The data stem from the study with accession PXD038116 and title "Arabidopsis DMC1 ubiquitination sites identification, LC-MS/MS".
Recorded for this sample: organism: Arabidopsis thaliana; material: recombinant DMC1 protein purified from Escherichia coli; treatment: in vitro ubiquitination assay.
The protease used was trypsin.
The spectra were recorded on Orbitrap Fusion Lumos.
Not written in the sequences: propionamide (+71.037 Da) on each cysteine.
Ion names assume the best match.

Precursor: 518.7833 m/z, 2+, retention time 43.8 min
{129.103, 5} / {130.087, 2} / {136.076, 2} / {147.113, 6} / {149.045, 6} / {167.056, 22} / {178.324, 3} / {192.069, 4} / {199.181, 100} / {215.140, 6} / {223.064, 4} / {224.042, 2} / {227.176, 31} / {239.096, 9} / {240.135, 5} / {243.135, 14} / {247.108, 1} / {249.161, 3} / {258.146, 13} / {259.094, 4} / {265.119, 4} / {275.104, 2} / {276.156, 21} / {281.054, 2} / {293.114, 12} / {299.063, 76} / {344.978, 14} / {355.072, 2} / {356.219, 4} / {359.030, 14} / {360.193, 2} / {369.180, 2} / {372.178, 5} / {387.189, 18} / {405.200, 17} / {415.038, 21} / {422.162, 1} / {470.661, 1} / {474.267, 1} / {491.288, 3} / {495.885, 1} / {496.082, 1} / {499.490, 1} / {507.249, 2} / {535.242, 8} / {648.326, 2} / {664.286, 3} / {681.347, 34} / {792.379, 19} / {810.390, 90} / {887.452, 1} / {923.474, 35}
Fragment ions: y(1) +K (147.11), y(2) +E (276.16), y(3) +E (405.20), y(5) +YL (681.35), y(6) +E (810.39), y(7) +L (923.47), b(2) +LL (227.18), b(3) +E (356.22), y(1)-H2O (129.10), y(1)-NH3 (130.09), y(2)-H2O (258.15), y(3)-H2O (387.19), y(6)-H2O (792.38), a(2) (199.18), LE-CO internal (215.14), LE internal (243.14), EE internal (259.09), EY-CO internal (265.12), EY-H2O internal (275.10), EY internal (293.11), LEE internal (372.18), EYLE internal (535.24), imm Y (136.08)
Top hit: LLEYLEEK, 0.99
Formula: C48H77N9O16
Calculated monoisotopic mass: 1035.5488 Da
Precursor mass error: +3.1 ppm
Explained intensity: 68%
Observed mass: 1035.552 Da